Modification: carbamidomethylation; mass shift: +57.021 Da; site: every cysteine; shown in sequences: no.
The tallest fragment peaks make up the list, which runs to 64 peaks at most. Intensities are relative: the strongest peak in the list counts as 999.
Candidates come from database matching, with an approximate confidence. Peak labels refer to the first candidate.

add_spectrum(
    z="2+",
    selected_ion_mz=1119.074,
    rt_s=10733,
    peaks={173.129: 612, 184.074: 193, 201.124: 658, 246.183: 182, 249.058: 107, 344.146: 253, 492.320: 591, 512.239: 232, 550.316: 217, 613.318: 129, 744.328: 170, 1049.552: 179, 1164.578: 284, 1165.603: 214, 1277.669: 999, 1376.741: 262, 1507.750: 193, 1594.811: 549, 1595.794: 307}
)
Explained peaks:
1277.669: y(11)+
201.124: b(2)+
173.129: a(2)+
492.320: y(4)+
1594.811: y(14)+
1164.578: y(10)+
1376.741: y(12)+
344.146: internal-LDD
246.183: y(2)+
1049.552: y(9)+
Best hit: SILDDVSMVLDEEAEVFVVK [0.90]
PTMs: none; Elemental formula: C99H161N21O35S; Calculated monoisotopic mass: 2236.1185 Da; Share of listed intensity explained: 72%; Cleavages seen: 8 of 19; Protein's organism: Nematostella vectensis; Measured neutral mass: 2236.133 Da; Order not shown by the fragments: S1-I2, L3-V6, S7-M8, E12-V16, F17-V18, V19-K20

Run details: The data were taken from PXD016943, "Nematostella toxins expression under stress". This sample is of Nematostella vectensis origin. Experimental condition: material: whole polyps (3 females pooled); strain: North Carolina population; treatment: control (20 °C, normal conditions). Digestion protease: trypsin. Mass spectrometer: Q Exactive. Fragmentation method: HCD.